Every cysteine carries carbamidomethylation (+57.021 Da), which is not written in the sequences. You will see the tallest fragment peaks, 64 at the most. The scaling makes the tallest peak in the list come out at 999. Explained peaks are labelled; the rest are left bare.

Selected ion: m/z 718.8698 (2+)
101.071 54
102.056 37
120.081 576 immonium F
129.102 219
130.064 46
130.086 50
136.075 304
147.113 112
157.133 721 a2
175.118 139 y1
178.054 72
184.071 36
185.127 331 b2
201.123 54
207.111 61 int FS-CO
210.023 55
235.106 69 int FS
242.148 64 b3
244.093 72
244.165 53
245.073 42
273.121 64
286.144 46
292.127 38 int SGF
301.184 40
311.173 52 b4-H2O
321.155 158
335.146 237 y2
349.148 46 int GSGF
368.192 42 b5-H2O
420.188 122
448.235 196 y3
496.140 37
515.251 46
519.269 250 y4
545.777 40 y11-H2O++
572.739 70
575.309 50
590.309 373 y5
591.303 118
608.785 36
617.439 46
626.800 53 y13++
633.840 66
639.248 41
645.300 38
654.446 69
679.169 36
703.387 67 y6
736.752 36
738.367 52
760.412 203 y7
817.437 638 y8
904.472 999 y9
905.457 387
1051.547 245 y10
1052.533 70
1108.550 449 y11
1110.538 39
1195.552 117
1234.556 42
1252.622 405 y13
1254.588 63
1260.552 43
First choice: AIGSGFSGGLAALCR
Probability correct: 99%
Not ruled out: nothing close
PTMs: only the fixed ones | Calculated monoisotopic mass: 1435.7242 Da | Mass error: +0.6 ppm | Cleavages seen: 13 of 14 | Protein: Uncharacterized protein YceE (yceE, O34384) | Location: 172-186 | Observed mass: 1435.725 Da | Stretches of unproven order: A1-I2

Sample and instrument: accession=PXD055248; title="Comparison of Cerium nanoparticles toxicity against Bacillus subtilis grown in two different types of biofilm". The biological source of the sample is Bacillus subtilis. Conditions of this sample: strain: NCIB3610. The peptides result from digestion with trypsin. Run on Q Exactive.